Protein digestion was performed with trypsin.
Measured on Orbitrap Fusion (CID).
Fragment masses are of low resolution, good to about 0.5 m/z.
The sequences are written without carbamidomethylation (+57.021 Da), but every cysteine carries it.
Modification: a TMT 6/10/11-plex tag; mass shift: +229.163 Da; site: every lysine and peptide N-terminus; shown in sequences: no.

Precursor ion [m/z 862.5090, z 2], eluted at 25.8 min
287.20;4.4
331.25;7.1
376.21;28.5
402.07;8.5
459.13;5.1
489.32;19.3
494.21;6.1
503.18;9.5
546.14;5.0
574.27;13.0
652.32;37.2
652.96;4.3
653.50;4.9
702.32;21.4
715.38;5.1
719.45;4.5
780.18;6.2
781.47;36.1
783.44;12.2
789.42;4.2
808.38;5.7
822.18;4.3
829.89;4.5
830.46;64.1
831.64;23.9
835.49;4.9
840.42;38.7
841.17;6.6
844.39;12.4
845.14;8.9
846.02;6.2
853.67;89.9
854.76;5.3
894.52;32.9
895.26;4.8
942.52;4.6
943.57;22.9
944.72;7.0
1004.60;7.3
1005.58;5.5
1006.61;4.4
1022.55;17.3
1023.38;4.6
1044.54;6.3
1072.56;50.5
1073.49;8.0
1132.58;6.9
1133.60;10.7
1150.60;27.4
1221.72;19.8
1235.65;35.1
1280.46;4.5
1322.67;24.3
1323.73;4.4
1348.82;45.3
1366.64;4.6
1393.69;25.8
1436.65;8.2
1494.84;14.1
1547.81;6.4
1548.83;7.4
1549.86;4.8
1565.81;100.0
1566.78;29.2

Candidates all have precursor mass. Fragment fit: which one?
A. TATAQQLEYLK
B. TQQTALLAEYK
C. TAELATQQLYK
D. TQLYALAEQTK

A. b and y ions matched in the spectrum: 20 for A, 5 for B, 11 for C and 5 for D.

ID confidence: 99%
Interpreted peaks: {"376.21": "y1", "489.32": "y2", "652.32": "y3", "781.47": "y4", "894.52": "y5", "1022.55": "y6", "1150.60": "y7", "1221.72": "y8", "1322.67": "y9", "1393.69": "y10", "331.25": "b1", "402.07": "b2", "503.18": "b3", "574.27": "b4", "702.32": "b5", "830.46": "b6", "943.57": "b7", "1072.56": "b8", "1235.65": "b9", "1348.82": "b10", "1004.60": "y6-H2O", "1132.58": "y7-H2O", "1133.60": "y7-NH3", "652.96": "y9-H2O^2", "1044.54": "a8", "853.67": "p-H2O^2", "831.64": "b6+i", "944.72": "b7+i", "1023.38": "y6+i", "1073.49": "b8+i", "1323.73": "y9+i"}